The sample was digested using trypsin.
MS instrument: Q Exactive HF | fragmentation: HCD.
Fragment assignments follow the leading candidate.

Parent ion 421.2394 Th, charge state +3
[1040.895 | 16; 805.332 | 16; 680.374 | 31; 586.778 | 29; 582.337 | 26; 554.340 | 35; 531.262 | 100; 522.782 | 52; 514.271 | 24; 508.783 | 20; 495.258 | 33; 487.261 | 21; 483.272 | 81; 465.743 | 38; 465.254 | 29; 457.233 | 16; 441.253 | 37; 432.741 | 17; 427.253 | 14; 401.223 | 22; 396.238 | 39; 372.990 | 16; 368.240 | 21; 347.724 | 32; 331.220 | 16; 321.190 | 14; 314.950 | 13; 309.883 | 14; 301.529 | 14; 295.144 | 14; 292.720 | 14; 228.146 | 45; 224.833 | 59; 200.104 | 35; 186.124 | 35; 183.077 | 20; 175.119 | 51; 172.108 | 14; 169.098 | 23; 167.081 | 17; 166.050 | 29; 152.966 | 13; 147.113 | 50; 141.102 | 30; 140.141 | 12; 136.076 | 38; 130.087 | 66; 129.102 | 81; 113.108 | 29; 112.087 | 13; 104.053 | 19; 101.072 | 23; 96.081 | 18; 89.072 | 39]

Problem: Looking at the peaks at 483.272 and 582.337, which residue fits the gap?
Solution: The gap equals 99.065 and corresponds to valine (V), which has a residue mass of 99.068.

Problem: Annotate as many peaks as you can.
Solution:
m/z 147.113: y1 +K
m/z 495.258: y4 +NYA
m/z 680.374: y5 +K[Carbamidomethyl]
m/z 228.146: b2 +RA
m/z 396.238: b4 +PA
m/z 483.272: b5 +S
m/z 582.337: b6 +V
m/z 441.253: b8^2 +K[Carbamidomethyl]N
m/z 522.782: b9^2 +Y
m/z 129.102: y1-H2O
m/z 130.087: y1-NH3
m/z 508.783: y9-H2O^2
m/z 465.254: b5-H2O
m/z 432.741: b8-NH3^2
m/z 514.271: b9-NH3^2
m/z 368.240: a4
m/z 554.340: a6
m/z 112.087: imm(R-NH3)
m/z 136.076: imm(Y)

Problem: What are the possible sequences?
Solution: RAPASVK[Carbamidomethyl]NYAK, probability 0.90